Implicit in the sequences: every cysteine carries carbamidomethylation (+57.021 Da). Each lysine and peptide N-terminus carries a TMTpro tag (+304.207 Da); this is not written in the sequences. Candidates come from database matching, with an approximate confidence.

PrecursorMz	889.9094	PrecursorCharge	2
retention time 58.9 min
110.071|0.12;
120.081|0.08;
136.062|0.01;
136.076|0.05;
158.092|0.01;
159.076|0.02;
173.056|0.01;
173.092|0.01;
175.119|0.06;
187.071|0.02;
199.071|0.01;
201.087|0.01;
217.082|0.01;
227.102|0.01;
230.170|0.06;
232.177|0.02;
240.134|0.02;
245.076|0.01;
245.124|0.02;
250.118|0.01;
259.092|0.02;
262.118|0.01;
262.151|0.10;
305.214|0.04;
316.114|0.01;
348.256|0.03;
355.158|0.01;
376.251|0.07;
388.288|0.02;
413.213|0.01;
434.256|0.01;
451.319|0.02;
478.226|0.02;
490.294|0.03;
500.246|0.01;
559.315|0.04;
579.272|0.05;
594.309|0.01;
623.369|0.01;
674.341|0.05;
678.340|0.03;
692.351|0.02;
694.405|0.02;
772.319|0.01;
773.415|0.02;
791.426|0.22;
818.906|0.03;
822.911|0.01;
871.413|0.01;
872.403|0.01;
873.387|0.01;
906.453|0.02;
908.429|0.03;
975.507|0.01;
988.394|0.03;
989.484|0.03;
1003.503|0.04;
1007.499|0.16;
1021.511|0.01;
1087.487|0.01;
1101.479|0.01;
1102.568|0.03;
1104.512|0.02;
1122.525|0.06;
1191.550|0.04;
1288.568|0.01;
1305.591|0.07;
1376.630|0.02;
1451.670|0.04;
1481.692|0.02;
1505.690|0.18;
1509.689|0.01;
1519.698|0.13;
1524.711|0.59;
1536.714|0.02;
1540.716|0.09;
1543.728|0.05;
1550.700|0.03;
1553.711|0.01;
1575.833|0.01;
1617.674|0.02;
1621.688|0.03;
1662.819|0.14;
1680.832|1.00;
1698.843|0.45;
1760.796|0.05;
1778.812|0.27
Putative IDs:
#1 ANS(+79.97)DTDLVTSESR 0.99
PTMs: phosphorylation on S3
Formula: C62[13C]7H117N18[15N]2O32P
Calculated mass: 1777.8056 Da
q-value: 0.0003
Protein: HECT-type E3 ubiquitin transferase (Hecw2, D4ADD3)
Location: 46-58
Species: Rattus norvegicus
Neutral mass: 1777.804 Da
Annotation: y1-NH3 = 158.092; y1 = 175.119; y2-NH3 = 245.124; y2 = 262.151; cleaved tag = 305.214; a1 = 348.256; b1 = 376.251; y4 = 478.226; b2 = 490.294; b3-H3PO4 = 559.315; y5 = 579.272; b4-H3PO4 = 674.341; y6 = 678.340; b4 = 772.319; y7-H2O = 773.415; y7 = 791.426; y8 = 906.453; b6 = 988.394; y9-H2O = 989.484; b7-H3PO4 = 1003.503; y9 = 1007.499; b7 = 1101.479; b8-H3PO4 = 1102.568; y10-H2O = 1104.512; y10 = 1122.525; y11-H3PO4 = 1191.550; y12-H3PO4 = 1305.591; precursor = 1778.812

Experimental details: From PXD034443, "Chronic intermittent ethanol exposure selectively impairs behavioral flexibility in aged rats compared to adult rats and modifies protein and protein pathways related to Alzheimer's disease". The sample material stems from Rattus norvegicus. Experimental condition: material: hippocampus; time: young adult (8 weeks old at start); extract: phosphopeptide enrichment; tmt mix: ethanol gavage and water gavage rats; fraction: 3. The proteins had been digested by trypsin. Instrument: Q Exactive HF.